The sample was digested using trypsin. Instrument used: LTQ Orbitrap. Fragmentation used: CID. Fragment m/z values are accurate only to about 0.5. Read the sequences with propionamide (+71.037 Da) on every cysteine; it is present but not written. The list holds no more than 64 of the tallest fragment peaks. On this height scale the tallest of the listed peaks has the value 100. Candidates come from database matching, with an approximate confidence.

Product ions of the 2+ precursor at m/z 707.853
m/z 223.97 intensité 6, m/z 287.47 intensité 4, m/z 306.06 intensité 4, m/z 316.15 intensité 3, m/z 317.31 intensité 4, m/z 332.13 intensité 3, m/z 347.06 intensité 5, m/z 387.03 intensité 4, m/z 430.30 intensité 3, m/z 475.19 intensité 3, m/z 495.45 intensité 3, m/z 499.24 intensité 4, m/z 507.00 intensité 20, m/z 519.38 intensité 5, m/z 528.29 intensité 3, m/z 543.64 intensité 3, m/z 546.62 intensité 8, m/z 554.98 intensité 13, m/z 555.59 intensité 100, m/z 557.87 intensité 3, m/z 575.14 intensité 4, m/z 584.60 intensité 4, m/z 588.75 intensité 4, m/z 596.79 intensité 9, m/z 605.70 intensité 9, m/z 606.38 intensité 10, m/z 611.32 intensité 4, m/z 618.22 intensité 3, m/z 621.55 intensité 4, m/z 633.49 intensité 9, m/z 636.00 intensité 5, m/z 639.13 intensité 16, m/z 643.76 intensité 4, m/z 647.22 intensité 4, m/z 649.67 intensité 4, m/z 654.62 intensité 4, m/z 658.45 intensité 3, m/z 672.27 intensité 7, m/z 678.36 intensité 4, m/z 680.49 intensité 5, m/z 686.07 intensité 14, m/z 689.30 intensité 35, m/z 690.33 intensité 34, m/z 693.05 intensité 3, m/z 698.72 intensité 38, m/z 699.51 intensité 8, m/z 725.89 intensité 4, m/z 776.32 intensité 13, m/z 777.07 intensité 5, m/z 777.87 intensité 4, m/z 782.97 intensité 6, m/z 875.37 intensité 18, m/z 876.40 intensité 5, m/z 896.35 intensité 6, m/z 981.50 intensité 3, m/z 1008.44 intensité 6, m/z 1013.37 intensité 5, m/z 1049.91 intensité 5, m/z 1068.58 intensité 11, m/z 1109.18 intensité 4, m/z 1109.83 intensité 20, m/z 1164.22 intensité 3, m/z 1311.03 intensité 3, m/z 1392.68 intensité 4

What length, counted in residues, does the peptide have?
13 residues long.

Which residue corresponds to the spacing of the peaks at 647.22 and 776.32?
The peaks are 129.10 apart, matching glutamate (E) with residue mass 129.04.

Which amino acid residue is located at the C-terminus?
Lysine, symbol K.

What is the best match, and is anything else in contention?
GFTPHVEQGDTVK
Estimated confidence: very high, 99%

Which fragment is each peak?
347.06 (y(3)) | 519.38 (y(5)) | 647.22 (y(6)) | 776.32 (y(7)) | 875.37 (y(8)) | 507.00 (y(9)++) | 555.59 (y(10)++) | 605.70 (y(11)++) | 306.06 (b(3)) | 639.13 (b(6)) | 896.35 (b(8)) | 1068.58 (b(10)) | 596.79 (y(11)-H2O++) | 611.32 (a(6)) | 698.72 (precursor-H2O++) | 876.40 (y(8) isotope)

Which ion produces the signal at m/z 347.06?
What appears at m/z 347.06 is y(3), namely the last 3 residues (TVK), charge 1+.

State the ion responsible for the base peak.
Peak m/z 555.59 -> y(10)++: the last 10 residues (PHVEQGDTVK), charge 2+.

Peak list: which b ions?
b3, b6, b8 and b10.